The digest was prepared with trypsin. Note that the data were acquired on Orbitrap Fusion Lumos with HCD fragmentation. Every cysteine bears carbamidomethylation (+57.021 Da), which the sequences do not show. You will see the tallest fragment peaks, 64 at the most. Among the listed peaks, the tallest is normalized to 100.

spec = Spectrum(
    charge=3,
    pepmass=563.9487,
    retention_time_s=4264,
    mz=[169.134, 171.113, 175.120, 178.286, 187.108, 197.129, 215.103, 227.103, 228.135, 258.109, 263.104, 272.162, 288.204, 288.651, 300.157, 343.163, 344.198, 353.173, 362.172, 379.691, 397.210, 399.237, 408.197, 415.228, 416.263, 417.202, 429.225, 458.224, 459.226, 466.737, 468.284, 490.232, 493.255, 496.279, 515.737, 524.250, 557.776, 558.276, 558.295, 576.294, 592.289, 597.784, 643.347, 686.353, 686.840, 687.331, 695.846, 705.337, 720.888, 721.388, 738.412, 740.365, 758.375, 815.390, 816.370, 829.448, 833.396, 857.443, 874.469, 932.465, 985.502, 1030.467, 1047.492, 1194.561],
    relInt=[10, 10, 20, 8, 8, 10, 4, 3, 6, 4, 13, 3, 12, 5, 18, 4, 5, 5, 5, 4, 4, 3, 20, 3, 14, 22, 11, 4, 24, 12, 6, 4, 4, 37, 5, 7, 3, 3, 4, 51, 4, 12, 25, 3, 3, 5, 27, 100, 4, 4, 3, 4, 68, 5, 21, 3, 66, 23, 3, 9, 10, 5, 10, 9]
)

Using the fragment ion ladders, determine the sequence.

A precursor at m/z 563.9487 with charge 3+ means a neutral mass of 1688.824 Da.

Starting from water plus a proton (19.018), the y series reads from the C-terminus:
y1 175.120: +156.102 = R
y2 288.204: +113.084 = L/I
y3 416.263: +128.059 = Q
y4 576.294: +160.031 = C(+57.02)
y5 705.337: +129.043 = E
y6 833.396: +128.059 = Q
y7 932.465: +99.069 = V
y8 1047.492: +115.027 = D
y9 1194.561: +147.069 = F
Subtracting the last y ion from MH+: 495.27 = an unresolved gap

Take a proton (1.007) as the start and read the b series from the N-terminus:
b2 171.113: +170.106 = possibly A + V, or G + L/I (order not shown)
b3 300.157: +129.044 = E
b4 397.210: +97.053 = P
b5 496.279: +99.069 = V
b6 643.347: +147.068 = F
b7 758.375: +115.028 = D
b8 857.443: +99.068 = V
b9 985.502: +128.059 = Q

Sequence with mass gaps: (170.106 Da)EPVFDVQECQLR. L stands for leucine or isoleucine, which have the same mass.

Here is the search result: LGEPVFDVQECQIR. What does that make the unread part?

170.106: LG, 170.106 by calculation
Total: 1688.819 Da calculated, 1688.824 Da from the precursor.

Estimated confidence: high
Identified fragments:
| m/z | ion |
|---|---|
| 169.134 | int. PV-CO |
| 171.113 | b2+ |
| 175.120 | y1+ |
| 187.108 | int. DV-CO |
| 197.129 | int. PV |
| 215.103 | int. DV |
| 227.103 | int. EP |
| 228.135 | int. VQ |
| 258.109 | int. QE |
| 263.104 | int. FD |
| 272.162 | a3+ |
| 288.204 | y2+ |
| 288.651 | y4++ |
| 300.157 | b3+ |
| 343.163 | int. DVQ |
| 344.198 | int. PVF |
| 353.173 | y5++ |
| 362.172 | int. VFD |
| 397.210 | b4+ |
| 399.237 | y3-NH3+ |
| 408.197 | y6-H2O++ |
| 416.263 | y3+ |
| 417.202 | y6++ |
| 458.224 | y7-NH3++ |
| 459.226 | int. PVFD |
| 466.737 | y7++ |
| 468.284 | a5+ |
| 490.232 | int. FDVQ |
| 496.279 | b5+ |
| 515.737 | y8-NH3++ |
| 524.250 | y8++ |
| 558.276 | p-NH3+++ |
| 558.295 | int. PVFDV |
| 576.294 | y4+ |
| 597.784 | y9++ |
| 643.347 | b6+ |
| 686.353 | int. PVFDVQ |
| 686.840 | y11-H2O++ |
| 687.331 | y5-H2O+ |
| 695.846 | y11++ |
| 705.337 | y5+ |
| 740.365 | b7-H2O+ |
| 758.375 | b7+ |
| 815.390 | y6-H2O+ |
| 816.370 | y6-NH3+ |
| 829.448 | a8+ |
| 833.396 | y6+ |
| 857.443 | b8+ |
| 932.465 | y7+ |
| 985.502 | b9+ |
| 1030.467 | y8-NH3+ |
| 1047.492 | y8+ |
| 1194.561 | y9+ |